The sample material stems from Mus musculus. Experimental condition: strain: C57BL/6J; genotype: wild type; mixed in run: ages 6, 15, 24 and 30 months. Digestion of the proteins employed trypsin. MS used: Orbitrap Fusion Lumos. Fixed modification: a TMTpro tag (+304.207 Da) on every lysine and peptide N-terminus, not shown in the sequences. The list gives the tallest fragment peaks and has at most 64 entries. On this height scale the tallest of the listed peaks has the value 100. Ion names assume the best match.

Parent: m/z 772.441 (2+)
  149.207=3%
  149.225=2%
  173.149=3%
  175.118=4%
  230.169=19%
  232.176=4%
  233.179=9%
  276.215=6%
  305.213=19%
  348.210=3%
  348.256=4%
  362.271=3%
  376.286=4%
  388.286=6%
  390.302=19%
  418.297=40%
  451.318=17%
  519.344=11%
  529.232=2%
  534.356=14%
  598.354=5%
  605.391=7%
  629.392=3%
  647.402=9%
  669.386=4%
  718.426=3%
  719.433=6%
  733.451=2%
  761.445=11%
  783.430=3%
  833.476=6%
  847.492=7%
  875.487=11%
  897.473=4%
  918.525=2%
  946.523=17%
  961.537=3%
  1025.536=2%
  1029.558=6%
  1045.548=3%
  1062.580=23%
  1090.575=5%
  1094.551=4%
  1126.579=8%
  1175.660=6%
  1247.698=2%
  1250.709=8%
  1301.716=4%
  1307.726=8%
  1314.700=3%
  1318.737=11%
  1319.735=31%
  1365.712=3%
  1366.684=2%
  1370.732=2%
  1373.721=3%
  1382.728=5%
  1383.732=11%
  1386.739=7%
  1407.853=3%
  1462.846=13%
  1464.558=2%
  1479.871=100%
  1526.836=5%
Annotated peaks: 451.318 y_1 +K | 598.354 y_2 +M(+15.99) | 669.386 y_3 +A | 783.430 y_4 +N | 897.473 y_5 +N | 1025.536 y_6 +Q | 1126.579 y_7 +T | 418.297 b_1 +I | 519.344 b_2 +T | 647.402 b_3 +Q | 761.445 b_4 +N | 875.487 b_5 +N | 946.523 b_6 +A | 534.356 y_2-CH4SO | 605.391 y_3-CH4SO | 719.433 y_4-CH4SO | 833.476 y_5-CH4SO | 961.537 y_6-CH4SO | 1062.580 y_7-CH4SO | 629.392 b_3-H2O | 1029.558 b_7-CH4SO | 390.302 a_1 | 733.451 a_4 | 847.492 a_5 | 918.525 a_6 | 305.213 tag ion
ID: ITQNNAM(+15.99)K, probability 0.99
PTMs: oxidation on M7
Bonds covered: 7 of 7
Organism: Mus musculus
Neutral mass: 1542.867 Da
Order not shown by the fragments: none